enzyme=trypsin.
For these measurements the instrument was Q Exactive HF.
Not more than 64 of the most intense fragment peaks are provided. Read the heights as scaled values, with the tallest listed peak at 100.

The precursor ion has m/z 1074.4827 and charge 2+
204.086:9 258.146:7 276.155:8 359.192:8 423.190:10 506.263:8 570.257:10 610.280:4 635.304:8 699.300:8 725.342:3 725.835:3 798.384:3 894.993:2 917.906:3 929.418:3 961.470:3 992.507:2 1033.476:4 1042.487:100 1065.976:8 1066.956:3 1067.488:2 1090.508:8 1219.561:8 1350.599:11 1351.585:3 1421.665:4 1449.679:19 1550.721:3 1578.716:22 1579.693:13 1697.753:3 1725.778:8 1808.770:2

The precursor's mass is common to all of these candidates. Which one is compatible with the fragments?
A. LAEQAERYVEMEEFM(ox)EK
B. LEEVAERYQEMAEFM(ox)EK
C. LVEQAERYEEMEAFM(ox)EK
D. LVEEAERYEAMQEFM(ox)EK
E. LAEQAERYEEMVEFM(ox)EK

Option: E; peptide: LAEQAERYEEMVEFM(ox)EK.

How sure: 99%
Ion assignments:
mz,ion
258.146,y2-H2O
276.155,y2
359.192,y3-CH4SO
423.190,y3
506.263,y4-CH4SO
570.257,y4
610.280,b10++
635.304,y5-CH4SO
699.300,y5
725.342,b12++
798.384,y6
917.906,y14++
929.418,y7
961.470,b8
1042.487,p-CH4SO++
1065.976,p-NH3++
1090.508,b9
1219.561,b10
1350.599,b11
1421.665,a12
1449.679,b12
1550.721,a13
1578.716,b13
1725.778,b14